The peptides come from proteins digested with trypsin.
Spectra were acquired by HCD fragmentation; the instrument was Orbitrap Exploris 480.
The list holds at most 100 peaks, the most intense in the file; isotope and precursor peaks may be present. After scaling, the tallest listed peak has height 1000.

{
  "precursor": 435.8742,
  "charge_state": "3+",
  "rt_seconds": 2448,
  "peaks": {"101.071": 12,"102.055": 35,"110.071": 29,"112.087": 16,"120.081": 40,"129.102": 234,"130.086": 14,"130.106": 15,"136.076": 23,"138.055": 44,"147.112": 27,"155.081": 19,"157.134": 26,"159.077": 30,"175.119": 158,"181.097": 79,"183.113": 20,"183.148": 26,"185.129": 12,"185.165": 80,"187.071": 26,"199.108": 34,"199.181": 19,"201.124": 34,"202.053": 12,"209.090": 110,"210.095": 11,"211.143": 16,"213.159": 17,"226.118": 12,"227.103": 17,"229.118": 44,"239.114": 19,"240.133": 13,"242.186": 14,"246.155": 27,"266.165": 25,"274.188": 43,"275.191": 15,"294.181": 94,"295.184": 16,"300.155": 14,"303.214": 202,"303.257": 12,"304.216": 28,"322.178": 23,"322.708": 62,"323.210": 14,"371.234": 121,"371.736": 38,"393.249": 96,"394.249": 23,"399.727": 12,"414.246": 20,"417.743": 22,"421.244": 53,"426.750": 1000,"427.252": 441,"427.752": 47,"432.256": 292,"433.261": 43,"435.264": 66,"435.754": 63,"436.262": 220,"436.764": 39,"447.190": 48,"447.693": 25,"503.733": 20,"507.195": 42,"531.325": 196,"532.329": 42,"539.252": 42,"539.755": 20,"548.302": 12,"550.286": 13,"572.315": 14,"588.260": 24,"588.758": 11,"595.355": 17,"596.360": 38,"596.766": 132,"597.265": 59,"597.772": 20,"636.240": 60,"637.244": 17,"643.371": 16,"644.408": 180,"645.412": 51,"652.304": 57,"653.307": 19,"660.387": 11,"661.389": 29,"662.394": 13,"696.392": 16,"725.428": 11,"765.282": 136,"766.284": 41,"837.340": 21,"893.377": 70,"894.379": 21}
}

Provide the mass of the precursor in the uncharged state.
1304.601 Da = 3 × (m/z − 1.00728).

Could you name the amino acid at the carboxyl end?
Arginine [R].

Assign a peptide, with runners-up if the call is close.
IDALKEEGC(cam)DR (secure)

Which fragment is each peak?
102.055 is imm. E; 112.087 is imm. R-NH3; 175.119 is y1; 201.124 is a2; 229.118 is b2; 300.155 is b3; 447.190 is y7²⁺; 447.693 is y7²⁺+i; 503.733 is y8²⁺; 507.195 is y4; 539.252 is y9²⁺; 539.755 is y9²⁺+i; 596.766 is y10²⁺; 597.265 is y10²⁺+i; 597.772 is y10²⁺+2i; 636.240 is y5; 637.244 is y5+i; 653.307 is p²⁺; 765.282 is y6; 766.284 is y6+i; 893.377 is y7; 894.379 is y7+i

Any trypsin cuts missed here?
1, namely after K5.